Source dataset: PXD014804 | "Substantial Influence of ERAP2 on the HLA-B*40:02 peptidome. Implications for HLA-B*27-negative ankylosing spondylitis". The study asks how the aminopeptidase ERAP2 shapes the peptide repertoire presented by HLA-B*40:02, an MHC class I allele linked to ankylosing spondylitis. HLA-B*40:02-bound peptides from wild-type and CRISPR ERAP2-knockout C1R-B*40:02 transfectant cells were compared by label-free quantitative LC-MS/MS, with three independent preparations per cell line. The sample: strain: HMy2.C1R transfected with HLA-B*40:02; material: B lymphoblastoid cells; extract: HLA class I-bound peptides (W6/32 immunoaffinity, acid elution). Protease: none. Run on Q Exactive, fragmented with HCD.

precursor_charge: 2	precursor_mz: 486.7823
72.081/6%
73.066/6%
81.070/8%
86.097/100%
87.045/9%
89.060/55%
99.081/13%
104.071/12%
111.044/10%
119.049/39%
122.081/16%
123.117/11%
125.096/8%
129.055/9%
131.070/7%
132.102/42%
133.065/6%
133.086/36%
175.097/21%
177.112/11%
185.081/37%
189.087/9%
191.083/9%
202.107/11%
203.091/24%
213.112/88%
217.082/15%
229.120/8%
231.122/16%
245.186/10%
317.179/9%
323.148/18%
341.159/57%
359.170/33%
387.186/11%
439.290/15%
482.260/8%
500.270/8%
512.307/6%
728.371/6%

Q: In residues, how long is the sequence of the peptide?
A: 9 residues.

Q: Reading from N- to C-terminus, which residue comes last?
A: It is leucine or isoleucine (L/I).

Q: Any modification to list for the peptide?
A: No, none to report.

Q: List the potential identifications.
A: SELGILDLI, 0.99

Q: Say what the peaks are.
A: 86.10 (immonium L/I); 132.10 (y1); 189.09 (a2); 217.08 (b2); 245.19 (y2); 387.19 (b4); 482.26 (b5-18); 500.27 (b5)

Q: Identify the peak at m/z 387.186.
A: Peak m/z 387.186 -> b4: the first 4 residues (SELG), charge 1+.

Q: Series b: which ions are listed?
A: b2, b4 and b5.

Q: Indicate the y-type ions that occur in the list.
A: y1 and y2.